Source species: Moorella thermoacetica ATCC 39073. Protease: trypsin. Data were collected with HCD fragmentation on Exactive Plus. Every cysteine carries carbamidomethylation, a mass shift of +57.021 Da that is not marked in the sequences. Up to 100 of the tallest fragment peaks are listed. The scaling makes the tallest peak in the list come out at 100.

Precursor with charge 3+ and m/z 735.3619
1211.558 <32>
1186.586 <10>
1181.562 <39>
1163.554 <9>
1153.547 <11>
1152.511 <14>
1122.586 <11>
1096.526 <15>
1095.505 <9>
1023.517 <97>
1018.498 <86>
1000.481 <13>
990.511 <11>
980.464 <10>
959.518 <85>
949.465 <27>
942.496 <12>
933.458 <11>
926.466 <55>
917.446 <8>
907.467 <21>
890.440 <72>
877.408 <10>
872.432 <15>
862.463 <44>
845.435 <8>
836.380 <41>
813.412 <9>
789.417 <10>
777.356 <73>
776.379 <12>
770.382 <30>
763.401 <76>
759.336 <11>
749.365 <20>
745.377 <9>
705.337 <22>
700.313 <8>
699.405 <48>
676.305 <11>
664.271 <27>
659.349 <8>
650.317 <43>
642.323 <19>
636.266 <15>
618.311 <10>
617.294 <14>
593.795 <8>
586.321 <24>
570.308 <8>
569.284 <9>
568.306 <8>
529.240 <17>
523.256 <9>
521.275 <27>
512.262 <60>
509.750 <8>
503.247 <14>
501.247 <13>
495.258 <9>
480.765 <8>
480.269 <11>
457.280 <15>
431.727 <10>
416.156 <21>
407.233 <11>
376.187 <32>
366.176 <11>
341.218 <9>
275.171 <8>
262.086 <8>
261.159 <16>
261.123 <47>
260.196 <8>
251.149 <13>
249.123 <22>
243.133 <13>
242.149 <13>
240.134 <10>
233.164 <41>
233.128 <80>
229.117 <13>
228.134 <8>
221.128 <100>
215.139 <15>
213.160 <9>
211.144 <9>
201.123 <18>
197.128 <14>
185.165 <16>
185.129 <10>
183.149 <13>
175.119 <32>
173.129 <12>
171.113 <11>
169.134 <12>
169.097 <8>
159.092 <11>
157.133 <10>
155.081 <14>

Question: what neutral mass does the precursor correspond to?
That works out to 2203.064 Da: (m/z − 1.00728) × 3.

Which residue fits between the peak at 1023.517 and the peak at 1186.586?
Between the peaks lies a gap of 163.069, matching tyrosine (Y), for which the residue mass is 163.063.

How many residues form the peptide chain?
Peptide length = 17 residues.

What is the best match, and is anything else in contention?
TFYDHLLQYPYLENM(ox)IK - 99%

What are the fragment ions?
a2	221.128
y8	1023.517
b8	1018.498
y8-64	959.518
int. YP-28	233.128
y6	763.401
b6	777.356
b7	890.440
y8(2+)	512.262
y7	926.466
y6-64	699.405
int. YP	261.123
y7-64	862.463
y5	650.317
b9	1181.562
b5	664.271
y4	521.275
y5-64	586.321
b2	249.123
int. YDH	416.156
a6	749.365
int. YDHL	529.240
int. LE-28	215.139
b7-18	872.432
int. PYLEN	617.294
int. PYLE	503.247
b8-18	1000.481
int. HL	251.149
int. LE	243.133
int. LQ	242.149
y3	407.233
y9-64	1122.586
int. DHL	366.176
y9	1186.586
b9-18	1163.554
int. NM(ox)	262.086
y9(2+)	593.795
b8(2+)	509.750
y2	260.196
Another precursor seems to contribute: FLDFIMSDEVQK/2 at m/z 736.36, with b2 261.159, y2 275.171, b3 376.187, b4 523.256, y5 618.311, y6 705.337, y7 836.380, y8 949.465, y9 1096.526, y10 1211.558